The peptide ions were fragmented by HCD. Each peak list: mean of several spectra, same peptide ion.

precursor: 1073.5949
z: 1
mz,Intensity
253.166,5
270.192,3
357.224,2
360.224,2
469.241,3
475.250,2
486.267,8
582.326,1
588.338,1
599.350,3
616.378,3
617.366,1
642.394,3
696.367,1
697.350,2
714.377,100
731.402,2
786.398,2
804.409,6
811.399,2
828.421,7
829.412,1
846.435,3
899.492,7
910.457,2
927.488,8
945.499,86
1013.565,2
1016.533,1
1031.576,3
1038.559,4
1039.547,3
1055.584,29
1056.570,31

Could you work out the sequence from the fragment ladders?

A precursor at m/z 1073.5949 with charge 1+ means a neutral mass of 1072.588 Da.

y series (read from the C-terminus; start 19.018, water plus a proton):
y? 360.224: +341.206 = an open gap
y? 475.250: +115.026 = D
y? 588.338: +113.088 = L/I
y? 804.409: +216.071 = a gap that may be D + T, or E + S (this step gives no order)
From the last y ion up to MH+: 269.19 = a gap that may be L/I + R (this step gives no order)

The b-ion series, read from the N-terminus, with a start of 1.007 (one proton):
b2 270.192: +269.185 = a gap that may be L/I + R (this step gives no order)
b3 357.224: +87.032 = S
b4 486.267: +129.043 = E
b5 599.350: +113.083 = L/I
b6 714.377: +115.027 = D
b7 828.421: +114.044 = N
b8 927.488: +99.067 = V
What remains between the final b ion and the whole peptide (MH+, less water)? 128.10 = K

Putting the steps together: [gap 269.185]SELDNVK. This is not a full sequence. Leu and Ile weigh the same, so both are written L.

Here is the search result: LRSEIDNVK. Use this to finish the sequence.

The gap of 269.185 is LR, calculated 269.185.
The peptide's calculated mass is 1072.588 Da.

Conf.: very high, 99%
Peaks accounted for:
b6 714.377
precursor-NH3 1056.570
precursor-H2O 1055.584
b8 927.488
b4 486.267
b7 828.421
a8 899.492
y7 804.409
b5 599.350
b4-NH3 469.241
b2 270.192
y3 360.224
y4 475.250
b8-NH3 910.457
b3 357.224
y7-H2O 786.398
b6-NH3 697.350
b7-NH3 811.399
y5 588.338
b7 M+1 829.412
b5-NH3 582.326
b6-H2O 696.367